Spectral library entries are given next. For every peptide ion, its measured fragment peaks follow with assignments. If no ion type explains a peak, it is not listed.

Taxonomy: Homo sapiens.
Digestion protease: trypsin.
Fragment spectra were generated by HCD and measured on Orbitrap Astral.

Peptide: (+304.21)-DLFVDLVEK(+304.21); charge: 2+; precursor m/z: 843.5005
894.486(1.00)[b5+] 420.240(0.79)[b1+] 451.320(0.59)[y1+] 680.393(0.59)[b3+] 779.464(0.52)[b4+] 1007.565(0.39)[b6+] 792.514(0.38)[y4+] 1106.642(0.37)[b7+] 533.324(0.37)[b2+] 907.543(0.33)[y5+]
305.214(0.30)[cleaved tag] 580.366(0.20)[y2+] 120.080(0.19)[imm. F] 679.430(0.19)[y3+] 1235.680(0.11)[b8+] 652.396(0.10)[a3+] 505.331(0.09)[a2+] 751.463(0.09)[a4+] 328.184(0.08)[internal-VDL]
Confidence: 99%